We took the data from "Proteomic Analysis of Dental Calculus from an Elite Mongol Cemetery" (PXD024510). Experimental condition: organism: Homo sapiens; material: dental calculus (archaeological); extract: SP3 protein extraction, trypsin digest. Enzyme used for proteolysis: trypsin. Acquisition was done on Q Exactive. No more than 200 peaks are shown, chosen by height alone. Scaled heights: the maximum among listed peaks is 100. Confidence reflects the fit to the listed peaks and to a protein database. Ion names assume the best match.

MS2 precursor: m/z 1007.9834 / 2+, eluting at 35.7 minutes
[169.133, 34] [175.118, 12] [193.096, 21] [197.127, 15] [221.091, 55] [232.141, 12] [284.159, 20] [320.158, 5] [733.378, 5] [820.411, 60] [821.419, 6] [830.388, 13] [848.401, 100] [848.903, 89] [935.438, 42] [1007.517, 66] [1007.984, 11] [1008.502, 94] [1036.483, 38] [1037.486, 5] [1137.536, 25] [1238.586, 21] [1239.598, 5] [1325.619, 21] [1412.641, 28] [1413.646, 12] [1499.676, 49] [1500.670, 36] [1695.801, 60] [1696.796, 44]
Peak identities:
y1	175.12
y2	232.14
y7	733.38
y8	820.41
y9	935.44
y10	1036.48
y11	1137.54
y12	1238.59
y13	1325.62
y14	1412.64
y15	1499.68
y17	1695.80
y17^2	848.40
b2	221.09
b3	320.16
a2	193.10
precursor^2	1007.98
int VP-28	169.13
int VP	197.13
int PVS	284.16
y8+i	821.42
y17^2+i	848.90
y10+i	1037.49
y12+i	1239.60
y14+i	1413.65
y15+i	1500.67
y17+i	1696.80
Candidates:
1. GYVPVSSSTTTN(deam)SGTTEIGR, very strong, 99%
Monoisotopic mass: 2013.9491 Da; Precursor mass error: +1.6 ppm; Intensity explained: 83%; Bonds covered: 13 of 19; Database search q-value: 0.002; Stretches of unproven order: G1-Y2, P4-V5, G14-I18